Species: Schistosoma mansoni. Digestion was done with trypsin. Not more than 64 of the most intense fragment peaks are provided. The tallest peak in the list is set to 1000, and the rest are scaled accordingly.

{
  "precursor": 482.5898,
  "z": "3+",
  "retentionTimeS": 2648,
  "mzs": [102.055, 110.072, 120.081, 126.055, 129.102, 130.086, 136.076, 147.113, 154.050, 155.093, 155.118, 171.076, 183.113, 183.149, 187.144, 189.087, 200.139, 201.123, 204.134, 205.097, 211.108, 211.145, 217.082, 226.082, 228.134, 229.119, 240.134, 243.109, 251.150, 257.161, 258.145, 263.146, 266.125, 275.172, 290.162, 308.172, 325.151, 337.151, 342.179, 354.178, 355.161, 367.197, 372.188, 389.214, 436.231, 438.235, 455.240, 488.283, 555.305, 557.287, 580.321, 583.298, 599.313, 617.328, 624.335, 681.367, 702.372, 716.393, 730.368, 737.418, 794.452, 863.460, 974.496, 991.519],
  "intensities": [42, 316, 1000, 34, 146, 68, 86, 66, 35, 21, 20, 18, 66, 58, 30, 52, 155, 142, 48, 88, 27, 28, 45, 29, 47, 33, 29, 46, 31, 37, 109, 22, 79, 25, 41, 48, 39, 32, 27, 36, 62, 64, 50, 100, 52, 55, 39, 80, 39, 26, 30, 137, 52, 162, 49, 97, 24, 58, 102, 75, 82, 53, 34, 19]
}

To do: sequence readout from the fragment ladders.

A precursor at m/z 482.5898 with charge 3+ means a neutral mass of 1444.748 Da.

Here is the y series, read from the C-terminus and starting from water plus a proton (19.018):
y1 147.113: +128.095 = K
y2 275.172: +128.059 = Q
y3 389.214: +114.042 = N
y4 488.283: +99.069 = V
y5 617.328: +129.045 = E
y6 716.393: +99.065 = V
y7 863.460: +147.067 = F
y8 991.519: +128.059 = Q
Last y ion to whole peptide (MH+): 454.24 = a gap, not read here

From the N-terminus, the b series, with one proton (1.007) as its origin:
b2 205.097: +204.090 = a gap (could be F + G, in either order)
b4 455.240: +250.143 = a gap (could be H + L/I, in either order)
b5 583.298: +128.058 = Q
b6 730.368: +147.070 = F

These singly charged ions give only part of the sequence: <204.090><250.143>QFVEVNQK.

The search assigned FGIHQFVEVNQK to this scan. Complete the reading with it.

204.090 Da is FG, whose residues add up to 204.090.
250.143 Da is IH, whose residues add up to 250.143.
Whole peptide: calculated 1444.746 Da, measured 1444.748.

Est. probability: 99%
Marked peaks: imm. E at 102.055; imm. H at 110.072; imm. F at 120.081; y1-H2O at 129.102; y1-NH3 at 130.086; y1 at 147.113; internal VE-CO at 201.123; b2 at 205.097; internal VE-H2O at 211.108; internal VE at 229.119; internal NQ at 243.109; internal IH at 251.150; y2-H2O at 257.161; y2-NH3 at 258.145; internal HQ at 266.125; y2 at 275.172; internal GIH at 308.172; internal VNQ at 342.179; y3-NH3 at 372.188; y3 at 389.214; internal GIHQ at 436.231; b4 at 455.240; y4 at 488.283; a5 at 555.305; b5 at 583.298; y5-H2O at 599.313; y5 at 617.328; a6 at 702.372; y6 at 716.393; b6 at 730.368; y7 at 863.460; y8-NH3 at 974.496; y8 at 991.519